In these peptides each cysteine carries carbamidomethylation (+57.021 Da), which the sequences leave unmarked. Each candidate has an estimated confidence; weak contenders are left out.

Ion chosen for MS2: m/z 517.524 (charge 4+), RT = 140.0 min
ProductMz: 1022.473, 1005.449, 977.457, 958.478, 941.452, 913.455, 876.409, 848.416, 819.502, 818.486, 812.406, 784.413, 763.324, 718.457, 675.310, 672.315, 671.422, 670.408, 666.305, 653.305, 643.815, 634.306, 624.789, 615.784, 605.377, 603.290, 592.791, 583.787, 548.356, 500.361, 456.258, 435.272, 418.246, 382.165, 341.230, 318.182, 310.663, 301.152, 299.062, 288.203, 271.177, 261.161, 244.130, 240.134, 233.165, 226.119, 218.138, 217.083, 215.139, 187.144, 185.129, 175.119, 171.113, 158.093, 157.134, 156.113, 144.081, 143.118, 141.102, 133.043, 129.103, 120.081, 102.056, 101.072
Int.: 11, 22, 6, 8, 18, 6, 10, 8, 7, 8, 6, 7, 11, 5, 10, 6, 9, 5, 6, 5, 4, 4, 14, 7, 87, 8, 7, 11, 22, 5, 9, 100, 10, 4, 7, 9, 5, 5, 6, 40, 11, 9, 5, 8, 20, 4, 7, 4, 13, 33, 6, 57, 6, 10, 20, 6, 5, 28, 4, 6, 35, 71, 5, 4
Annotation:
y1+	175.119
y2+	288.203
y3+	435.272
y3++	218.138
y4+	548.356
y5+	605.377
y6+	718.457
y7+	819.502
b2+	185.129
b3+	341.230
b4+	456.258
b5+	603.290
b6+	763.324
b6++	382.165
b7+	876.409
b8+	1005.449
b10++	624.789
b11++	675.310
y1-NH3+	158.093
y2-NH3+	271.177
y3-NH3+	418.246
b7-CH4SO+	812.406
b8-CH4SO+	941.452
b10-H2O++	615.784
b11-H2O++	666.305
a2+	157.134
a7+	848.416
a8+	977.457
internal LG-CO	143.118
internal LG	171.113
internal TL-CO	187.144
internal TL	215.139
internal DT	217.083
internal LF-CO	233.165
internal KD	244.130
internal LF	261.161
internal GLF	318.182
immonium E	102.056
immonium F	120.081
immonium C(cam)	133.043
Assignment: AIRDM(+15.99)CLEKDTLGLFLR
P(correct): 99%
Next best: none
Modifications: oxidation on M5 | Theoretical neutral mass: 2066.0653 Da | Share of listed intensity explained: 80% | Cleavages seen: 14 of 16 | From protein: U5 small nuclear ribonucleoprotein 200 kDa helicase (SNRNP200, O75643) | Position in protein: 737-753 | Taxon: Homo sapiens | Neutral mass: 2066.067 Da

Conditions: Sample origin: Homo sapiens. The digesting enzyme was trypsin. Fragmentation was carried out by HCD.